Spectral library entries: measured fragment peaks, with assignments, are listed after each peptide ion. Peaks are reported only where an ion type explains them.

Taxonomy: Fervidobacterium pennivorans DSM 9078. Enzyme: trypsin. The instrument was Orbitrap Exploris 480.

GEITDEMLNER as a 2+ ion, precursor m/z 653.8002
159.0766   21 = a2
175.1187   13 = y1
187.0710   42 = b2
300.1572   11 = b3
418.2036   12 = y3
531.2890   15 = y4
662.3285   25 = y5
791.3700   38 = y6
906.3975   63 = y7
1007.4453   100 = y8
Estimated probability: 99%

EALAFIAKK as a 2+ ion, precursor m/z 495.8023
120.0807   29 = Imm-F
129.1021   100 = y1-H2O
130.0864   24 = y1-NH3
147.1127   39 = y1
173.0919   26 = a2
183.0765   13 = b2-H2O
201.0868   23 = b2
275.2075   13 = y2
296.1623   20 = b3-H2O
314.1707   5 = b3
332.1970   13 = internal LAF
346.2446   19 = y3
367.1981   13 = b4-H2O
395.7636   5 = y7++
403.2320   9 = internal ALAF
459.3288   15 = y4
486.7974   9 = precursor-H2O++
606.3975   29 = y5
677.4356   38 = y6
Estimated probability: 99%

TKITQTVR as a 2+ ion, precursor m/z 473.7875
158.0917   2 = y1-NH3
175.1186   12 = y1
212.1389   9 = b2-H2O
213.1217   2 = b2-NH3
230.1495   38 = b2
274.1853   2 = y2
294.1591   2 = y5-NH3++
325.2254   6 = b3-H2O
343.2369   14 = b3
358.2101   3 = y3-NH3
375.2354   5 = y3
414.7520   3 = y7-NH3++
423.2617   11 = y7++
465.2735   3 = precursor-NH3++
486.2615   3 = y4-NH3
503.2929   10 = y4
604.3407   70 = y5
699.4116   5 = y6-H2O
717.4247   100 = y6
Estimated probability: 99%

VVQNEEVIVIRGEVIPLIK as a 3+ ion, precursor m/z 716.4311
129.1020   30 = y1-H2O
130.0861   13 = y1-NH3
147.1127   35 = y1
171.1490   100 = a2
183.1493   16 = internal IP-CO
199.1436   34 = b2
211.1439   29 = internal IP
226.0820   10 = internal NE-H2O
228.1335   11 = internal VQ
243.1085   11 = internal QN
244.0927   5 = internal NE
260.1963   27 = y2
324.2278   10 = internal IPL
327.2020   11 = b3
470.3331   59 = y4
569.3732   7 = y10++
618.9039   18 = y11++
675.4507   28 = y12++
724.9876   16 = y13++
725.4885   21 = y13++ iso1
789.5099   20 = y14++
845.0171   5 = y15-H2O++
854.0219   15 = y15++
902.5372   7 = y16-NH3++
911.0450   38 = y16++
966.0782   9 = y17-H2O++
966.5624   29 = y17-NH3++
975.0787   28 = y17++
Estimated probability: 99%

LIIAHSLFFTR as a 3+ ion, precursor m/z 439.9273
120.0806   23 = Imm-F
157.1329   8 = internal IA-CO
158.0933   2 = y1-NH3
173.1284   3 = internal SL-CO
175.1185   15 = y1
181.1089   9 = internal AH-CO
185.1288   5 = internal IA
199.1806   100 = a2
201.1238   3 = internal SL
207.0877   2 = internal HS-H2O
209.1033   29 = internal AH
225.0981   14 = internal HS
227.1757   23 = b2
259.1404   5 = y2-NH3
276.1672   6 = y2
278.1236   3 = internal AHS-H2O
296.1359   5 = internal AHS
322.1875   17 = internal IAH
406.2069   3 = y3-NH3
409.2198   5 = internal IAHS
423.2363   12 = y3
445.2370   28 = y7-H2O++
454.2431   50 = y7++
480.7582   12 = y8-H2O++
489.7597   16 = y8++
537.2987   6 = y9-H2O++
546.3004   12 = y9++
553.2810   2 = y4-NH3
570.3035   27 = y4
602.8442   6 = y10++
603.3469   7 = y10++ iso1
635.3905   3 = b6
683.3895   32 = y5
752.4108   7 = y6-H2O
770.4193   98 = y6
907.4761   20 = y7
978.5148   21 = y8
Estimated probability: 99%